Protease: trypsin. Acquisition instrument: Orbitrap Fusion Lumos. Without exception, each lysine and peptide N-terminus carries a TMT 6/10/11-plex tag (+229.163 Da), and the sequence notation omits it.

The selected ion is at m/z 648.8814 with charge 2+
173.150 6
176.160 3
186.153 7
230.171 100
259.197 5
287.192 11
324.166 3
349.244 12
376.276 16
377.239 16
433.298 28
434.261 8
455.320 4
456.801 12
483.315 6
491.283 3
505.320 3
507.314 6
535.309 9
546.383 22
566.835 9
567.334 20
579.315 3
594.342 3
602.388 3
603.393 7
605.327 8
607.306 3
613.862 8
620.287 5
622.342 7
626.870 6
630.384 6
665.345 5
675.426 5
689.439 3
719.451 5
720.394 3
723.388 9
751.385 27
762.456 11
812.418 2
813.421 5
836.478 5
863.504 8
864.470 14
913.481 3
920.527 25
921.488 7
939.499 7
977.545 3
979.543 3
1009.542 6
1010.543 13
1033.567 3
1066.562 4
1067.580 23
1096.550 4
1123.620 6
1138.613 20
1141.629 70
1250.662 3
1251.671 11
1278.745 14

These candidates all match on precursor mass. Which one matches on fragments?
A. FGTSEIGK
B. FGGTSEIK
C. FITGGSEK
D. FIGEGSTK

Answer: A
Matched b and y ion counts: 14 for A, 7 for B, 5 for C and 4 for D.

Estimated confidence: 99%
Fragment annotation: 230.171 tag ion | 349.244 a1 | 376.276 y1 | 377.239 b1 | 433.298 y2 | 434.261 b2 | 507.314 a3 | 535.309 b3 | 546.383 y3 | 594.342 a4 | 622.342 b4 | 675.426 y4 | 723.388 a5 | 751.385 b5 | 762.456 y5 | 836.478 a6 | 863.504 y6 | 864.470 b6 | 920.527 y7 | 921.488 b7